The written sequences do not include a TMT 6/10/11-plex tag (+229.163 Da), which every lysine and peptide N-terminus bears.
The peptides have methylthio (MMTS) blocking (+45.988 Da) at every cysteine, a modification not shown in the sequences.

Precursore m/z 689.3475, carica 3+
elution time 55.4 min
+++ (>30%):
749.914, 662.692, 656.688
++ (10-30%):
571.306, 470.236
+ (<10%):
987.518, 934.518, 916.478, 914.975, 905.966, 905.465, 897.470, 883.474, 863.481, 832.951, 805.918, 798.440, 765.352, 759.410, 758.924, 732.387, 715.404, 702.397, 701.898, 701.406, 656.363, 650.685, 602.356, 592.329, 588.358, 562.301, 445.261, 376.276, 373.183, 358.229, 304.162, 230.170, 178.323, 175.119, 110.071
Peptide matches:
1. QSFASLALRPQ(deam)SPCER - very likely, 95%
Chemical formula: C85[13C]4H145N24[15N]O27S2 | Calculated monoisotopic mass: 2065.0288 Da | Cleavages seen: 10 of 15 | Order not fixed by the main ion series: A4-L6, L8-R9, P10-Q11, P13-C14
Fragment matches: y1 175.119; y2 304.162; b1 358.229; b2 445.261; b3 592.329; b6 863.481; b7 934.518; b9++ 602.356; b11++ 715.404; b12++ 758.924; b5-H2O 732.387; b12-H2O++ 749.914; b13-H2O++ 798.440; internal RPQ(deam)S 470.236; tag ion 230.170

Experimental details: Source organism: Mus musculus. Recorded for this sample: strain: C57BL/6J; material: quadriceps muscle; extract: TiO2 phosphopeptide enrichment (acetyl-lysine flow-through); sex: female; mixed groups: young, aged, aged + Corylin, pooled reference. Protease: trypsin. Note that the instrument was Orbitrap Fusion Lumos.